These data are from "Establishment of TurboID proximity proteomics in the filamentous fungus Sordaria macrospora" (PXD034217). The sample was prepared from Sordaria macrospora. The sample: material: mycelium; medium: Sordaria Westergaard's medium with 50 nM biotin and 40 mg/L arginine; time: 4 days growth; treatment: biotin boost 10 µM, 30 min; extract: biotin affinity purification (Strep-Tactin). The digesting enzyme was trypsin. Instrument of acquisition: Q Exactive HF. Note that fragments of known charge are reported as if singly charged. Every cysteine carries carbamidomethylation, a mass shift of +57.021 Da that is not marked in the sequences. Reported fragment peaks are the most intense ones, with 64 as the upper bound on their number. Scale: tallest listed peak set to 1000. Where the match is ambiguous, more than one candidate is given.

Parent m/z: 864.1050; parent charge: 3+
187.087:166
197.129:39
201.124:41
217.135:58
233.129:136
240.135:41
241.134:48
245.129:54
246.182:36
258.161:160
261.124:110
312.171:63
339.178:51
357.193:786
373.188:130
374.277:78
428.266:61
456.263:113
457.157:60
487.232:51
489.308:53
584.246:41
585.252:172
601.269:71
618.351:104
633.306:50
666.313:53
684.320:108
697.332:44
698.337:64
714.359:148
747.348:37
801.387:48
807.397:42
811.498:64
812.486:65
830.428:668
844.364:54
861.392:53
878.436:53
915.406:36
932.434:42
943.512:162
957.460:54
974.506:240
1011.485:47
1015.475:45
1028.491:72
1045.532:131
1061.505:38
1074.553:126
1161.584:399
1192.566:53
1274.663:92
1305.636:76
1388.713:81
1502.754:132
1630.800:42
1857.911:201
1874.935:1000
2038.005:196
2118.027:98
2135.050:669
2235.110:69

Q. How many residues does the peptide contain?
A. It has 22 residues.

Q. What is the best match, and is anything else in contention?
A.
#1 GLWVPYPFQNNISMLPDEDKVK	confident, 99%

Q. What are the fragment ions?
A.
* 197.129 = int VP
* 201.124 = int IS
* 217.135 = int PF-CO
* 233.129 = int PY-CO
* 245.129 = int PF
* 246.182 = y2
* 261.124 = int PY
* 339.178 = b3-H2O
* 357.193 = b3
* 373.188 = int PFQ
* 374.277 = y3
* 428.266 = a4
* 456.263 = b4
* 457.157 = int PDED
* 487.232 = int PFQN
* 489.308 = y4
* 585.252 = int PDEDK
* 618.351 = y5
* 633.306 = int PYPFQ
* 684.320 = int PDEDKV
* 714.359 = int PFQNNI
* 747.348 = int PYPFQN
* 807.397 = y14-NH3++
* 830.428 = y7
* 943.512 = y8
* 1074.553 = y9
* 1161.584 = y10
* 1274.663 = y11
* 1388.713 = y12
* 1502.754 = y13
* 1630.800 = y14
* 1874.935 = y16
* 2038.005 = y17
* 2118.027 = y18-NH3
* 2135.050 = y18

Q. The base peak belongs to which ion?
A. The ion observed at m/z 1874.935 is y16. It represents the last 16 residues (PFQNNISMLPDEDKVK), charge 1+.